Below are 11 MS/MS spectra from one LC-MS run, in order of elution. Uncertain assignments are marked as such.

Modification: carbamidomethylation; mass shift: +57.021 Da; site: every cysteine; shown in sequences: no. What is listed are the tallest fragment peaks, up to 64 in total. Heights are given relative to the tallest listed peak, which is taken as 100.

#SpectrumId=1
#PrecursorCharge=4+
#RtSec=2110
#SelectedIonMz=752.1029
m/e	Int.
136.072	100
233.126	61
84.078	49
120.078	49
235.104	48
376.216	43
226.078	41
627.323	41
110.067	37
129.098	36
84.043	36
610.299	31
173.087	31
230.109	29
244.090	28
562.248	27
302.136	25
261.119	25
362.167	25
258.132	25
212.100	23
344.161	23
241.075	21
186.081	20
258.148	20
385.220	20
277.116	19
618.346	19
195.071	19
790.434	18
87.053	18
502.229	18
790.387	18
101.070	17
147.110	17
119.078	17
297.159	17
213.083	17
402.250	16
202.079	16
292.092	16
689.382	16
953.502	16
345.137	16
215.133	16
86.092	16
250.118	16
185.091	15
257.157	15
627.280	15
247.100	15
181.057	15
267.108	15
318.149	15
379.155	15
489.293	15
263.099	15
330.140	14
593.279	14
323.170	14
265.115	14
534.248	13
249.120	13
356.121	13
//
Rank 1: KANAQNYTTQDFEENNSPYTAEITQK [good, 90%]
Peak identities:
ion	m/z
immonium Q	101.070
y2-NH3	258.148
b3-NH3	297.159
internal TAE	302.136
y3	376.216
b4	385.220
internal PYTAE	562.248
b6-NH3	610.299
y5	618.346
b6	627.323
y6	689.382
b7	790.387
y7	790.434
y8	953.502

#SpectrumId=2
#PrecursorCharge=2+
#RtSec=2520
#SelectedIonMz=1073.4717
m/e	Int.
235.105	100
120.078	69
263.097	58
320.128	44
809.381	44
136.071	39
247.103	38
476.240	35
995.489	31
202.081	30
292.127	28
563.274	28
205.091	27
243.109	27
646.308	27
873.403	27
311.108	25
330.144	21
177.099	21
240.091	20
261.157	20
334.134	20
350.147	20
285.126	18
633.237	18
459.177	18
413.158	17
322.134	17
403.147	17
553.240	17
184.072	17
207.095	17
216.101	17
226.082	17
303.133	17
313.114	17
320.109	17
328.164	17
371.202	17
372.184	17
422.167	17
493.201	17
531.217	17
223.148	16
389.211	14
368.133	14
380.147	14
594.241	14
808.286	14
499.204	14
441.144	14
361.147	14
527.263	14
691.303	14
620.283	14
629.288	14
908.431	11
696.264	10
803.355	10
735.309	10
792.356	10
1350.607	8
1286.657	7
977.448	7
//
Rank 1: DFGFSNQYQSVYM[+15.9949]SSQNK [good, 85%]
Peak identities:
ion	m/z
immonium F	120.078
a2	235.105
y2	261.157
a3	292.127
b3	320.128
y3-H2O	371.202
y3-NH3	372.184
y3	389.211
y4	476.240
internal SNQY	493.201
y5	563.274
y7-CH4SO	809.381
y11	1350.607

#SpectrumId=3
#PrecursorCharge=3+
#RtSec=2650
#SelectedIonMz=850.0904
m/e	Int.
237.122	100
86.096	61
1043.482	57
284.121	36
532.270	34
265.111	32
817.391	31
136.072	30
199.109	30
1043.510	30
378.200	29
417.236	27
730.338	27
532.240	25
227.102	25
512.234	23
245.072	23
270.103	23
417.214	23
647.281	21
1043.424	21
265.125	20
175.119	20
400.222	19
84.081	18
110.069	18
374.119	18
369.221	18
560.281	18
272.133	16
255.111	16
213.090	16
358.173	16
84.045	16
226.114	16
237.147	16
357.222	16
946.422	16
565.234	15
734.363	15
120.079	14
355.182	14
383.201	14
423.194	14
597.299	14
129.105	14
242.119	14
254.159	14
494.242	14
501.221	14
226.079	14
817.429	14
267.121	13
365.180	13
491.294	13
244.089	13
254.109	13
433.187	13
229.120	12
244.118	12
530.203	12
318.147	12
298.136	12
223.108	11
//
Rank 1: TYILKDEEIDATIPEGIDDQNR [good, 90%]
Peak identities:
ion	m/z
immonium E-H2O	84.045
immonium K-NH3	84.081
immonium L/I	86.096
y1	175.119
a2	237.122
y2-NH3	272.133
internal DEE	374.119
b3	378.200
y3	417.214
b4	491.294
internal PEGID	512.234
y4	532.240
y5	647.281
y7	817.391
y8	946.422
y9	1043.482

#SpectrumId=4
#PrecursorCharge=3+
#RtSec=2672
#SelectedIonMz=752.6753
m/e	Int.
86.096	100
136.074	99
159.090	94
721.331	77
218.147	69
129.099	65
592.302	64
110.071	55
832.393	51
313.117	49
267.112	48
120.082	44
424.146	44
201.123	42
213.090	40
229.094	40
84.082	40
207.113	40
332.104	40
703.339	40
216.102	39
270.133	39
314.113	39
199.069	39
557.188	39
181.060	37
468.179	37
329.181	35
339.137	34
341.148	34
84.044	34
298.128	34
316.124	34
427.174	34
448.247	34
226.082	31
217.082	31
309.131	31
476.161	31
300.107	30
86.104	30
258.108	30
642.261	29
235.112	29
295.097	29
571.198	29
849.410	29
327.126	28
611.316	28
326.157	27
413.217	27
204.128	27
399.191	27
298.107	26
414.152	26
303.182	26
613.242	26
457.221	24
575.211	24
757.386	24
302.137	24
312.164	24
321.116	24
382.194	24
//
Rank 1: ENSEDIYAGIEWQEGSTEAK [good, 90%]
Peak identities:
ion	m/z
immonium K-NH3	84.082
immonium L/I	86.096
immonium Y	136.074
immonium W	159.090
y2-NH3	201.123
a2	216.102
y2	218.147
b2-H2O	226.082
internal TEA	302.137
b3-H2O	313.117
y3-H2O	329.181
y4	448.247
b5-H2O	557.188
b5	575.211
y6	592.302
y13++	703.339
y7	721.331
y15-H2O++	832.393
y8	849.410

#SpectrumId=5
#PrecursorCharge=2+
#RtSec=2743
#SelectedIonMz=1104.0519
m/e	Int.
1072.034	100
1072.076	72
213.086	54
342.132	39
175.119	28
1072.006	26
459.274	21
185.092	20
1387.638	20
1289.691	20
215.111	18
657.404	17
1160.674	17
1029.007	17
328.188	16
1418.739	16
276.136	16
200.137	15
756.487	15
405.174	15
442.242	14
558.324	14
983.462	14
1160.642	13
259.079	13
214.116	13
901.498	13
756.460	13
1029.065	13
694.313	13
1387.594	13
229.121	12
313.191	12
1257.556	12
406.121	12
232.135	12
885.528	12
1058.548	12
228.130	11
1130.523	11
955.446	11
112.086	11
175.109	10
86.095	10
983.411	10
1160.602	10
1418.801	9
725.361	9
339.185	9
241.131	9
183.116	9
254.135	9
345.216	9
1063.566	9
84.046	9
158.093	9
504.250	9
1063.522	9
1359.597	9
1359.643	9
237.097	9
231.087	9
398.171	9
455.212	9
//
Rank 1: M[+15.9949]EEINREEFQEVVVNIGR [firm, 99%]
Peak identities:
ion	m/z
immonium L/I	86.095
immonium R-NH3	112.086
y1-NH3	158.093
y1	175.119
b2-CH4SO	213.086
y2-NH3	215.111
b2-H2O	259.079
internal VVN	313.191
internal EVV	328.188
b3-CH4SO	342.132
b3	406.121
y4-NH3	442.242
b4-CH4SO	455.212
y4	459.274
internal FQEV	504.250
y6	657.404
b6-CH4SO	725.361
y7	756.460
y8	885.528
y15++	901.498
y10	1160.642
y11	1289.691
y12	1418.739

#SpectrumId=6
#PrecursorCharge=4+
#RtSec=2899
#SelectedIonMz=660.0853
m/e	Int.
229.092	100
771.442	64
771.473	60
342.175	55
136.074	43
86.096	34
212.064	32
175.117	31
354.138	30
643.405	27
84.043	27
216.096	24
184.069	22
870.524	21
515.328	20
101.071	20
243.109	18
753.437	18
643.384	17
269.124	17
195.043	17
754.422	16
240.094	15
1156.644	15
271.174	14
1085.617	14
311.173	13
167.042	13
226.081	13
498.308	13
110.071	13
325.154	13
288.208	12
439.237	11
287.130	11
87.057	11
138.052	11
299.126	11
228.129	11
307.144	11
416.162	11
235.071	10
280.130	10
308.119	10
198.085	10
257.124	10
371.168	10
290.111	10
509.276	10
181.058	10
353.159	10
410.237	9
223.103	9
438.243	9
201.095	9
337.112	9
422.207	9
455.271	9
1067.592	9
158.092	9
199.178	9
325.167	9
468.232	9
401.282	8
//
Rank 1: NNILAQSGSYAM[+15.9949]SQANTVQQNILR [good, 90%]
Peak identities:
ion	m/z
immonium Q-NH3	84.043
immonium L/I	86.096
a1	87.057
immonium Q	101.071
immonium Y	136.074
y1-NH3	158.092
y1	175.117
internal QS-H2O	198.085
a2	201.095
b2-NH3	212.064
internal QS	216.096
b2	229.092
internal QN	243.109
internal QQ	257.124
y2-NH3	271.174
y2	288.208
b3-NH3	325.154
b3	342.175
internal QQN	371.168
y3	401.282
y4-NH3	498.308
b5-NH3	509.276
y4	515.328
y5	643.384
y6-NH3	754.422
y6	771.442
y7	870.524
y9-H2O	1067.592
y9	1085.617
y10	1156.644

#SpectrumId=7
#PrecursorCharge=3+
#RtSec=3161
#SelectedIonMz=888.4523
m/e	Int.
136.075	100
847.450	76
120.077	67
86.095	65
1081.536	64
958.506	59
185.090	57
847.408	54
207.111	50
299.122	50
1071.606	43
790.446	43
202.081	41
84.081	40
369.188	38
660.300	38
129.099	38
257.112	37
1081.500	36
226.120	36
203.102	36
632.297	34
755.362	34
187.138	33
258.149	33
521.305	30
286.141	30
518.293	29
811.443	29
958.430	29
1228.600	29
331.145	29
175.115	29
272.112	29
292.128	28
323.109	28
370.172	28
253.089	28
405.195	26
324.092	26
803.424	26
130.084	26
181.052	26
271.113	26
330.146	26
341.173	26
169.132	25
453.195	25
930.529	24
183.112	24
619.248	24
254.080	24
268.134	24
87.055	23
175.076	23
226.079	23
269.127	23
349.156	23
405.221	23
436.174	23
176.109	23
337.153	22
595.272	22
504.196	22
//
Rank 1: KGIPVGDSGFIYNSFSFGGNTLTER [tentative, 60%]
Peak identities:
ion	m/z
immonium K-NH3	84.081
immonium L/I	86.095
immonium N	87.055
immonium Y	136.075
y4	518.293
b9	811.443
y8	847.450
b10	958.506
b11	1071.606
y10	1081.536
y11	1228.600

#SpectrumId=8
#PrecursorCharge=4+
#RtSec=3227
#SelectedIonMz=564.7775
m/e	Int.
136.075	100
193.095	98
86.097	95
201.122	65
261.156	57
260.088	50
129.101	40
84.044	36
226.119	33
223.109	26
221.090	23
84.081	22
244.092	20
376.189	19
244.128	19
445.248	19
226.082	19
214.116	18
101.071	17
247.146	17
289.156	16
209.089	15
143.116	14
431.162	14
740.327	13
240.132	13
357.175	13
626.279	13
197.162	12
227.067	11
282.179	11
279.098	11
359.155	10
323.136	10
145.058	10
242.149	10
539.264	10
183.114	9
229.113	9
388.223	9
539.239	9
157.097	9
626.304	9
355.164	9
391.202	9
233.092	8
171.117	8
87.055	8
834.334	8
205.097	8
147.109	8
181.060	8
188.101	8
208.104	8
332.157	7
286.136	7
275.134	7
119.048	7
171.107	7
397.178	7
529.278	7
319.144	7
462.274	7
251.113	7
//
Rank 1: GYLGVGLQDLSGDLQNSYDNK [good, 90%]
Peak identities:
ion	m/z
immonium Q-NH3	84.044
immonium K-NH3	84.081
immonium L/I	86.097
immonium N	87.055
immonium Q	101.071
y1-H2O	129.101
immonium Y	136.075
a2	193.095
b2	221.090
y2-NH3	244.128
internal SGD	260.088
y2	261.156
internal LQD	357.175
y3-NH3	359.155
y3	376.189
b4	391.202
b6-H2O	529.278
y4	539.239
y5	626.279
y6	740.327

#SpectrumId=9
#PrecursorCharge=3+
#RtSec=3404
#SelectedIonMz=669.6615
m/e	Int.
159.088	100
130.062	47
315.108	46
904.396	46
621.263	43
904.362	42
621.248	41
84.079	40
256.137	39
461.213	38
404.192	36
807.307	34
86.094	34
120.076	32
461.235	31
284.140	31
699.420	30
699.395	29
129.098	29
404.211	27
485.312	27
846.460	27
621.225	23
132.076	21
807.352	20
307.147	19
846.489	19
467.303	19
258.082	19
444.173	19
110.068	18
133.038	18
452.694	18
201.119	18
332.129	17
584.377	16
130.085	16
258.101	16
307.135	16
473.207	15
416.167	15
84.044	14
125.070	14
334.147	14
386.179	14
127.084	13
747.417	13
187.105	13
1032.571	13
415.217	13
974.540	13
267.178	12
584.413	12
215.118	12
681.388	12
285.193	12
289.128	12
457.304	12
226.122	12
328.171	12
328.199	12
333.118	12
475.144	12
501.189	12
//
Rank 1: KGVSLVDFWAPWCGPCK [firm, 99%]
Peak identities:
ion	m/z
immonium L/I	86.094
y1-NH3	130.085
b3-H2O	267.178
b3	285.193
y2	307.147
y3	404.192
internal SLVD	415.217
y7-NH3++	444.173
y7++	452.694
y4	461.213
b5-H2O	467.303
internal CGPC	475.144
b5	485.312
internal PWCG	501.189
b6	584.377
y5	621.248
b7-H2O	681.388
b7	699.395
b8	846.460
y7	904.396
b9	1032.571

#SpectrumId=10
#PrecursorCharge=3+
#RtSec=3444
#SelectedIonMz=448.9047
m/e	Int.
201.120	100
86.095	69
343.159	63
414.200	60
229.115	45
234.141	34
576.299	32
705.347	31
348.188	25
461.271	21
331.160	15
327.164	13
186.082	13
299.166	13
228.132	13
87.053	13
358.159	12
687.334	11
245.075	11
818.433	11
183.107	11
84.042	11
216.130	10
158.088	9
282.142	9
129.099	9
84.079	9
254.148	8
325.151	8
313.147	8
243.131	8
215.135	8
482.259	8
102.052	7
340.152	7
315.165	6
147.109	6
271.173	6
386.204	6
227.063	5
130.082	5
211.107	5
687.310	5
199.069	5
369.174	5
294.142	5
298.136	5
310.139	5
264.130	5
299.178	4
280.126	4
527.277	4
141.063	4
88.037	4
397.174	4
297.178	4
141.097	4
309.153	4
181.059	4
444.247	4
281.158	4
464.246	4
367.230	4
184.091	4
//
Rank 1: DLNAILEDLNSK [firm, 99%]
Peak identities:
ion	m/z
immonium K-NH3	84.079
immonium L/I	86.095
a2	201.120
b2-H2O	211.107
y2-H2O	216.130
b2	229.115
y2	234.141
internal ED	245.075
a3	315.165
b3-H2O	325.151
y3-NH3	331.160
internal LED-H2O	340.152
b3	343.159
y3	348.188
internal LED	358.159
a4	386.204
b4-NH3	397.174
b4	414.200
y4-NH3	444.247
y4	461.271
b5	527.277
y5	576.299
y6-H2O	687.334
y6	705.347
y7	818.433

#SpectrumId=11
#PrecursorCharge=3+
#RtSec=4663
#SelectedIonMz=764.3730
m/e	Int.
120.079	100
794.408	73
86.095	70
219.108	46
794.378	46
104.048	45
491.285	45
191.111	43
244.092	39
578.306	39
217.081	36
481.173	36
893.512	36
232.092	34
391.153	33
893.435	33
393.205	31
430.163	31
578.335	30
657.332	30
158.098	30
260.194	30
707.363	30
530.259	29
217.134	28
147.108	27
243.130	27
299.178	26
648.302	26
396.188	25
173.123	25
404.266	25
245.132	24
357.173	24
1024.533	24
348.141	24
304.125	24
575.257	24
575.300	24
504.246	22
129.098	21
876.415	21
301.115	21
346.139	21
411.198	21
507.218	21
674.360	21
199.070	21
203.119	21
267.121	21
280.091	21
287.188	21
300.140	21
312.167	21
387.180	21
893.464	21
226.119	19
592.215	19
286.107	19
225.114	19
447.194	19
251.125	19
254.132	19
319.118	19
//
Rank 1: AFENLVSDMFLMVSESSGSIK [good, 90%]
Peak identities:
ion	m/z
immonium L/I	86.095
immonium F	120.079
y2	260.194
internal MVSE	447.194
y5	491.285
y10-NH3++	504.246
y6	578.306
b6-NH3	657.332
b6	674.360
y7	707.363
y8	794.378
b8	876.415
y9	893.464

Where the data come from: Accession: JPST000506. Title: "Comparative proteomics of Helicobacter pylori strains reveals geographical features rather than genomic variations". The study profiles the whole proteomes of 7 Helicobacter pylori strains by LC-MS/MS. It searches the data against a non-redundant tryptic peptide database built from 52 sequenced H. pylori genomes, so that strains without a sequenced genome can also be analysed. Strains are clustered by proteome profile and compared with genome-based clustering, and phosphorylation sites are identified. Sample details: organism: Helicobacter pylori. The protease here was trypsin.